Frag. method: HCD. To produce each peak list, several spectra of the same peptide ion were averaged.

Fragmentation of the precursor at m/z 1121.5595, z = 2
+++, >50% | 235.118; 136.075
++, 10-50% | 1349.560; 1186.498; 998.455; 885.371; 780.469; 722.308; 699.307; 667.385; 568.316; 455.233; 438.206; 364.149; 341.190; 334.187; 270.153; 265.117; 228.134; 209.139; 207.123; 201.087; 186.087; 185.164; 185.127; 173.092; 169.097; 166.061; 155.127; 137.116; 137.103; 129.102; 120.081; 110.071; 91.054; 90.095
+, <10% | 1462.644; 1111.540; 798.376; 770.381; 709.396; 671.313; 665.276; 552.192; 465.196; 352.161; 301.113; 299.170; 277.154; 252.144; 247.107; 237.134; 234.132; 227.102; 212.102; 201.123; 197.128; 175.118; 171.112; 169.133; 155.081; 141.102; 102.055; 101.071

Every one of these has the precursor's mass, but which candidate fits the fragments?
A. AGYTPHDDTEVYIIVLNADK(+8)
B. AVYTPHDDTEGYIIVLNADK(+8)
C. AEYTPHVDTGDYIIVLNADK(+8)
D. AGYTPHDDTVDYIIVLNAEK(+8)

Option C: AEYTPHVDTGDYIIVLNADK(+8). b and y ions matched: 10 for A, 12 for B, 15 for C and 1 for D.

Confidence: almost certain
Peak identities:
  102.06 E immonium
  110.07 H immonium
  136.08 Y immonium
  137.12 y1-H2O
  155.13 y1
  173.09 a2
  186.09 internal-NA
  201.09 b2
  207.12 internal-PH-CO
  209.14 internal-HV-CO
  228.13 internal-LN
  235.12 internal-PH
  237.13 internal-HV
  247.11 internal-YT-H2O
  252.14 y2-H2O
  265.12 internal-YT
  270.15 y2
  277.15 internal-YI
  299.17 internal-LNA
  301.11 internal-NAD
  334.19 internal-PHV
  341.19 y3
  352.16 internal-HVD
  364.15 b3
  438.21 y4-NH3
  455.23 y4
  465.20 b4
  568.32 y5
  667.39 y6
  671.31 a6
  699.31 b6
  770.38 a7
  780.47 y7
  798.38 b7
  1186.50 b11
  1349.56 b12
  1462.64 b13